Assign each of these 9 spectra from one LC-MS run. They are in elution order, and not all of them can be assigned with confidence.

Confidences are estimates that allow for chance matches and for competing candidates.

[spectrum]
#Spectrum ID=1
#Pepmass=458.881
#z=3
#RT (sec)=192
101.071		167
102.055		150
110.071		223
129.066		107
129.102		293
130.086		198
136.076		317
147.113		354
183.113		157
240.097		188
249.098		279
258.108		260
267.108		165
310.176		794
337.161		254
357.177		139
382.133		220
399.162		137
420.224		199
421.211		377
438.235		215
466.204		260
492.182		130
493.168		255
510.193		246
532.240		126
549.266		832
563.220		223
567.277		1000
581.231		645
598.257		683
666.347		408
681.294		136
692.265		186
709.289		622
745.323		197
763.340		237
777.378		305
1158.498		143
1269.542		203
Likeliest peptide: AQHEDQVEQYK (prob. 98%)
Calculated monoisotopic mass: 1373.6212 Da | Intensity explained: 81% | Bond coverage: 8 of 10 | Residues whose order the peaks leave open: A1-H3
Assigned peaks: [(101.071, "imm. Q"), (102.055, "imm. E"), (110.071, "imm. H"), (129.102, "y1-18"), (130.086, "y1-17"), (136.076, "imm. Y"), (147.113, "y1"), (240.097, "EQ-18 internal"), (249.098, "HE-18 internal"), (258.108, "EQ internal"), (267.108, "HE internal"), (310.176, "y2"), (337.161, "b3"), (357.177, "QVE internal"), (382.133, "HED internal"), (420.224, "y3-18"), (421.211, "y3-17"), (438.235, "y3"), (466.204, "b4"), (510.193, "QHED internal"), (549.266, "y4-18"), (563.220, "b5-18"), (567.277, "y4"), (581.231, "b5"), (666.347, "y5"), (681.294, "a6"), (692.265, "b6-17"), (709.289, "b6"), (777.378, "y6-17"), (1158.498, "y9-17")]

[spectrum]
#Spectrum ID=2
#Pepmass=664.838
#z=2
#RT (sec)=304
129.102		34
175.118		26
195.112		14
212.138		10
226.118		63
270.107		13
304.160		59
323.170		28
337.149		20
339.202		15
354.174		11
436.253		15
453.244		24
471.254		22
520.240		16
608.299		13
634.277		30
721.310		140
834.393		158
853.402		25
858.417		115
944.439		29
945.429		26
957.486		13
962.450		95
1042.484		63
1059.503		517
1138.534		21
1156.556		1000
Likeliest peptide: ENKVPEELQDK (prob. 60%)
Assigned peaks: [(129.102, "y1-18"), (354.174, "b3-18"), (453.244, "b4-18"), (471.254, "b4"), (858.417, "y7"), (957.486, "y8")]

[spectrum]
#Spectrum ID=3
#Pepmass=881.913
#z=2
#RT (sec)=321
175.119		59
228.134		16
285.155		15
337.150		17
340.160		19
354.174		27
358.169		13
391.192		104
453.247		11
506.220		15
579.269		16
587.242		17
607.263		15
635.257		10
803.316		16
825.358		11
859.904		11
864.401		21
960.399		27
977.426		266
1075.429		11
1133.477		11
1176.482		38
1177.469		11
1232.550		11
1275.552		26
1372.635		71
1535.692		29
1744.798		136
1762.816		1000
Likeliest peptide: LNGSVVTDGEREDSER (prob. 99%)
Calculated monoisotopic mass: 1761.8129 Da | Intensity explained: 85% | Bond coverage: 7 of 15 | Residues whose order the peaks leave open: L1-N2, S4-D8, G9-R11, S14-E15
Assigned peaks: [(175.119, "y1"), (228.134, "b2"), (285.155, "b3"), (354.174, "b4-18"), (358.169, "NGSV internal"), (391.192, "y3"), (453.247, "b5-18"), (506.220, "y4"), (635.257, "y5"), (960.399, "y8-17"), (977.426, "y8"), (1075.429, "y9-17"), (1176.482, "y10-17"), (1275.552, "y11-17"), (1372.635, "b13"), (1535.692, "y14"), (1762.816, "precursor")]

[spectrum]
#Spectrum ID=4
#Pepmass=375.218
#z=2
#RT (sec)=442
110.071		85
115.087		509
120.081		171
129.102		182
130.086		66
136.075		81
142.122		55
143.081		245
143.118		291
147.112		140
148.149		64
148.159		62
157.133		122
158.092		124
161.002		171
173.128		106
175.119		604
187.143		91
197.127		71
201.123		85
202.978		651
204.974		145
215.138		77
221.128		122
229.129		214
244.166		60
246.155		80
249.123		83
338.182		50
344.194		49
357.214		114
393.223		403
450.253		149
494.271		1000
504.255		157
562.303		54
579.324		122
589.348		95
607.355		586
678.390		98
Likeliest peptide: AALTFAR (prob. 99%)
Calculated monoisotopic mass: 748.4232 Da | Intensity explained: 61% | Bond coverage: 6 of 6 | Residues whose order the peaks leave open: none
Assigned peaks: [(115.087, "a2"), (120.081, "imm. F"), (143.081, "b2"), (158.092, "y1-17"), (175.119, "y1"), (187.143, "LT-28 internal"), (197.127, "LT-18 internal"), (215.138, "LT internal"), (221.128, "TF-28 internal"), (229.129, "y2-17"), (246.155, "y2"), (249.123, "TF internal"), (357.214, "b4"), (393.223, "y3"), (494.271, "y4"), (589.348, "y5-18"), (607.355, "y5"), (678.390, "y6")]

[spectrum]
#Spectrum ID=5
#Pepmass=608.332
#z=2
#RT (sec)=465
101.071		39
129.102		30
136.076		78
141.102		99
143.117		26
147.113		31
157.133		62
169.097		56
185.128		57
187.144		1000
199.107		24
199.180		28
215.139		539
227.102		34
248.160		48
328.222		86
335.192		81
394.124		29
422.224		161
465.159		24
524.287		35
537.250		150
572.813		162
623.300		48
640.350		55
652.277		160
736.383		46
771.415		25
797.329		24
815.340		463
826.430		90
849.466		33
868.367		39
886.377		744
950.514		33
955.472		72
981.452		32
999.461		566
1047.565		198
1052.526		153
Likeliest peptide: APPTLLSTSSGGK (prob. 60%); APPTLISTSSGGK (prob. 30%)
The I/L forms fit the peaks equally well.
Assigned peaks (top candidate): [(129.102, "y1-18"), (141.102, "a2"), (147.113, "y1"), (169.097, "b2"), (524.287, "y11(2+)"), (572.813, "y12(2+)"), (623.300, "y7"), (736.383, "y8"), (849.466, "y9"), (950.514, "y10"), (1047.565, "y11")]

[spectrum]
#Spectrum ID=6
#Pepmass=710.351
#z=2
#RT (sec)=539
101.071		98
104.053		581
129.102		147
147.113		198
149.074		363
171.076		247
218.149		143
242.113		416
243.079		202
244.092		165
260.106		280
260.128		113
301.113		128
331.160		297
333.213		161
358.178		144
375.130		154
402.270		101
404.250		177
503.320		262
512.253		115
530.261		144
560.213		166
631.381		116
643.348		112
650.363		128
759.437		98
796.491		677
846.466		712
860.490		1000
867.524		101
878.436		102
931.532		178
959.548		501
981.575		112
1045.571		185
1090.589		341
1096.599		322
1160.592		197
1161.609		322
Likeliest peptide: MQDNAPLM(ox)TALAK (prob. 99%)
Calculated monoisotopic mass: 1418.6898 Da | Intensity explained: 56% | Bond coverage: 8 of 12 | Residues whose order the peaks leave open: M1-Q2, P6-M8, A10-L11
Assigned peaks: [(101.071, "imm. Q"), (104.053, "imm. M"), (129.102, "y1-18"), (147.113, "y1"), (218.149, "y2"), (243.079, "b2-17"), (260.106, "b2"), (301.113, "DNA internal"), (358.178, "PLM(ox) internal"), (375.130, "b3"), (402.270, "y4"), (503.320, "y5"), (530.261, "PLM(ox)TA internal"), (560.213, "b5"), (643.348, "PLM(ox)TAL internal"), (796.491, "y8-64"), (860.490, "y8"), (867.524, "y9-64"), (931.532, "y9"), (981.575, "y10-64"), (1045.571, "y10"), (1096.599, "y11-64"), (1160.592, "y11")]

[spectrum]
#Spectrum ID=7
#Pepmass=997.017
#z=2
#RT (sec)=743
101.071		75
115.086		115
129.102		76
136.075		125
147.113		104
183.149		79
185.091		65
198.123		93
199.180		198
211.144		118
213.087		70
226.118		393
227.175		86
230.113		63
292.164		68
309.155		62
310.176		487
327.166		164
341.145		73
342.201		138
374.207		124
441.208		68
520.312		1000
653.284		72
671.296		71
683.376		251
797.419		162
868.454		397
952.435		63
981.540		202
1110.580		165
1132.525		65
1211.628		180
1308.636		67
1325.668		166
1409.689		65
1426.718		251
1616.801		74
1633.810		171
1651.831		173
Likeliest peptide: LLDPQTNTEIANYPIYK (prob. 99%)
Calculated monoisotopic mass: 1992.0204 Da | Intensity explained: 94% | Bond coverage: 13 of 16 | Residues whose order the peaks leave open: P4-Q5, P14-I15
Assigned peaks: [(101.071, "imm. Q"), (129.102, "y1-18"), (136.075, "imm. Y"), (147.113, "y1"), (183.149, "PI-28 internal"), (185.091, "DP-28 internal"), (198.123, "PQ-28 internal"), (199.180, "a2"), (211.144, "PI internal"), (213.087, "DP internal"), (226.118, "PQ internal"), (227.175, "b2"), (230.113, "QT internal"), (292.164, "y2-18"), (309.155, "PQT-18 internal"), (310.176, "y2"), (327.166, "PQT internal"), (341.145, "DPQ internal"), (342.201, "b3"), (374.207, "YPI internal"), (441.208, "PQTN internal"), (520.312, "y4"), (671.296, "PQTNTE internal"), (683.376, "y5"), (797.419, "y6"), (868.454, "y7"), (981.540, "y8"), (1110.580, "y9"), (1211.628, "y10"), (1308.636, "y11-17"), (1325.668, "y11"), (1409.689, "y12-17"), (1426.718, "y12"), (1633.810, "y14-18"), (1651.831, "y14")]

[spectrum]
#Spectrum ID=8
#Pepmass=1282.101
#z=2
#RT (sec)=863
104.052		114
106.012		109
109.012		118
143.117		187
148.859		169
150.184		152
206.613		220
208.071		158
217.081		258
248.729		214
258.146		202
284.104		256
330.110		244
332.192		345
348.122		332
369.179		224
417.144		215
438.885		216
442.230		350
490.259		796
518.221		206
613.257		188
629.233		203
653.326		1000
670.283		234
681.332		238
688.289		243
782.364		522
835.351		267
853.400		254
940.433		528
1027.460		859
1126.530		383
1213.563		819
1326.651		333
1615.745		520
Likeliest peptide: AVSEMSTEIGTMISVSSAEYGTNAK (prob. 99%)
Calculated monoisotopic mass: 2562.1829 Da | Intensity explained: 74% | Bond coverage: 14 of 24 | Residues whose order the peaks leave open: A1-S3, E4-M5, S6-E8, G10-M12, G21-T22, N23-K25
Assigned peaks: [(104.052, "imm. M"), (143.117, "a2"), (217.081, "SE internal"), (258.146, "b3"), (330.110, "SEM-18 internal"), (332.192, "y3"), (348.122, "SEM internal"), (369.179, "b4-18"), (490.259, "y5"), (518.221, "b5"), (653.326, "y6"), (688.289, "b7-18"), (782.364, "y7"), (835.351, "b8"), (853.400, "y8"), (940.433, "y9"), (1027.460, "y10"), (1126.530, "y11"), (1213.563, "y12"), (1326.651, "y13"), (1615.745, "y16")]

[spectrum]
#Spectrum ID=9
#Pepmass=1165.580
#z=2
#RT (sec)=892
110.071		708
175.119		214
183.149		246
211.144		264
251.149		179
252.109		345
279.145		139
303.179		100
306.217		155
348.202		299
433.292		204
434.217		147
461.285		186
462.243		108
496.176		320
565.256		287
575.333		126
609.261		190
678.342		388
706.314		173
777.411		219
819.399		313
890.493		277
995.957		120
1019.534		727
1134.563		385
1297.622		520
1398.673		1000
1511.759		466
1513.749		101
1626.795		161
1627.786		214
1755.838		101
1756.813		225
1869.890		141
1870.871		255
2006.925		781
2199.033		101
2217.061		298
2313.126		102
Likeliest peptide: IPIHNEDITYDELVLMMQR (prob. 99%)
Calculated monoisotopic mass: 2329.1446 Da | Intensity explained: 90% | Bond coverage: 18 of 18 | Residues whose order the peaks leave open: none
Assigned peaks: [(110.071, "imm. H"), (175.119, "y1"), (183.149, "a2"), (211.144, "b2"), (251.149, "IH internal"), (252.109, "HN internal"), (303.179, "y2"), (306.217, "b3-18"), (348.202, "PIH internal"), (433.292, "a4"), (434.217, "y3"), (461.285, "b4"), (462.243, "PIHN internal"), (496.176, "HNED internal"), (565.256, "y4"), (575.333, "b5"), (678.342, "y5"), (706.314, "PIHNED internal"), (777.411, "y6"), (819.399, "b7"), (890.493, "y7"), (1019.534, "y8"), (1134.563, "y9"), (1297.622, "y10"), (1398.673, "y11"), (1511.759, "y12"), (1626.795, "y13"), (1627.786, "y13+i"), (1755.838, "y14"), (1869.890, "y15"), (2006.925, "y16"), (2199.033, "y18-18"), (2217.061, "y18")]

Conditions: Protease for the digest: trypsin. Data acquired on Orbitrap Fusion Lumos.